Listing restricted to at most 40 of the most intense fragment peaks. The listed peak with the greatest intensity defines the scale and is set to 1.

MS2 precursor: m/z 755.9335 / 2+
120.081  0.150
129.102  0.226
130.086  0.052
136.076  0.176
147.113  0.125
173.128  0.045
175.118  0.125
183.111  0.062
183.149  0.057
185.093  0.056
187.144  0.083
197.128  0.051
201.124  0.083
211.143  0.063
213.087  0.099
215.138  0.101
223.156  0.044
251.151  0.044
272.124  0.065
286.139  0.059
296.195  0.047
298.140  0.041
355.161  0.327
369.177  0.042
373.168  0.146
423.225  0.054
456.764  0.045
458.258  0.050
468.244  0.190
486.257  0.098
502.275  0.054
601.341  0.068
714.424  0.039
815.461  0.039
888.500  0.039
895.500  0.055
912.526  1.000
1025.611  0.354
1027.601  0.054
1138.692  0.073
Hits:
* GDVTILPTLVVNNR [0.99]
Monoisotopic mass: 1509.8515 Da; Mass error: +0.6 ppm; Share of listed intensity explained: 71%; Bonds covered: 9 of 13; Order not shown by the fragments: G1-V3, V11-N13
Identified fragments: y8 (912.526), y9 (1025.611), b4-H2O (355.161), b5-H2O (468.244), b4 (373.168), y1 (175.118), internal TI (215.138), b5 (486.257), internal VT (201.124), internal TI-CO (187.144), y10 (1138.692), y5 (601.341), b3 (272.124), internal LP (211.143), internal VT-H2O (183.111), internal LP-CO (183.149), y8-NH3 (895.500), y4 (502.275), internal TI-H2O (197.128), a5 (458.258), internal VT-CO (173.128), y8++ (456.764), y6 (714.424), y7 (815.461)

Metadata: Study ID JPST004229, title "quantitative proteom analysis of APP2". The sample originates from Arabidopsis thaliana. The study examines how Rubisco large subunit (RbcL) in Arabidopsis is processed at its N-terminus by chloroplast aminopeptidases (MetAP1C, AMPP2) and the acetyltransferase GNAT7. It asks how disrupting this pathway affects Rubisco assembly, stimulation and stability. This dataset is a quantitative proteome analysis related to AMPP2. The proteins underwent trypsin digestion. The spectra come from Orbitrap Exploris 480, and fragmentation was by HCD.